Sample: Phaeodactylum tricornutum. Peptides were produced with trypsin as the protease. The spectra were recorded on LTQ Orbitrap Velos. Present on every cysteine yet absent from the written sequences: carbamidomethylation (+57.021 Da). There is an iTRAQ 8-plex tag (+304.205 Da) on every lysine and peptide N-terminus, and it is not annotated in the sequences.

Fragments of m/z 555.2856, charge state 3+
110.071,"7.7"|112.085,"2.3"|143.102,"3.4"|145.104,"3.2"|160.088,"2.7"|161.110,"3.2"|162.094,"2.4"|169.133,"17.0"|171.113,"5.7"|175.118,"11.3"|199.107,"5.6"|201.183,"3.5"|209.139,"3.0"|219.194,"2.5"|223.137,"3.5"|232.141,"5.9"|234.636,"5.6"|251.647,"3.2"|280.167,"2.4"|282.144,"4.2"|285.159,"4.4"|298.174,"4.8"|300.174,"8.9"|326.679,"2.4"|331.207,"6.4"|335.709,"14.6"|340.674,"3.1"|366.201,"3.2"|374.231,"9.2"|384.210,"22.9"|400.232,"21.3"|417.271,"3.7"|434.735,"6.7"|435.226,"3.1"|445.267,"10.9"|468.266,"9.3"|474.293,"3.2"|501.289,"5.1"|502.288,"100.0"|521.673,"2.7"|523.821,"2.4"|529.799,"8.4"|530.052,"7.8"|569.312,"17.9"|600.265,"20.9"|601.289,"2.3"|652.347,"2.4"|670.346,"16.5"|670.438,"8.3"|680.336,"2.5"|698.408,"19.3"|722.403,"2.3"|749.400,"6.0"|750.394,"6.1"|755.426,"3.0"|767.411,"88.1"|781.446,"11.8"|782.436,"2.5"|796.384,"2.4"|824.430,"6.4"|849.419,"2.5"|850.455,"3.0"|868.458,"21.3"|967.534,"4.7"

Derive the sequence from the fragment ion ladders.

From precursor m/z 555.2856 and charge 3+, the neutral mass comes to 1662.835 Da.

y ladder, read from the C-terminal end, beginning with water plus a proton (19.018):
y1 175.118: +156.100 = R
y2 232.141: +57.023 = G
y3 331.207: +99.066 = V
y4 468.266: +137.059 = H
y5 569.312: +101.046 = T
y7 767.411: +198.099 = a gap that could be P + T
y8 868.458: +101.047 = T
y9 967.534: +99.076 = V
Remaining mass between the last y ion and MH+: 696.31 = a stretch that the mass alone does not identify

b ladder, starting at 1.007 for a proton, read from the N-terminus:
b 600.265: +599.258 = a stretch that the mass alone does not identify
b 796.384: +196.119 = a gap that could be P + V

Joining the ladders at b 600.265 and y 967.534: 97.05 = P

From these steps alone: (599.258 Da)PVT(198.099 Da)THVGR.

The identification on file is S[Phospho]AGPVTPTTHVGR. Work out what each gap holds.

- [iTRAQ8plex]-S[Phospho]AG: calculated 599.262, observed 599.258
- PT: calculated 198.100, observed 198.099
Its calculated mass is 1662.840 Da, and the precursor gives 1662.835.

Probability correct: 0.99
Peaks accounted for: {"175.12": "y(1)", "232.14": "y(2)", "331.21": "y(3)", "468.27": "y(4)", "234.64": "y(4)^2+", "569.31": "y(5)", "285.16": "y(5)^2+", "767.41": "y(7)", "384.21": "y(7)^2+", "868.46": "y(8)", "434.74": "y(8)^2+", "967.53": "y(9)", "600.27": "b(3)", "796.38": "b(5)", "652.35": "y(6)-H2O", "326.68": "y(6)-H2O^2+", "749.40": "y(7)-H2O", "750.39": "y(7)-NH3", "850.46": "y(8)-H2O", "445.27": "b(2)-H3PO4", "502.29": "b(3)-H3PO4", "698.41": "b(5)-H3PO4", "171.11": "int(TP-CO)", "199.11": "int(TP)", "298.17": "int(PVT)", "110.07": "imm(H)", "112.09": "imm(R-NH3)"}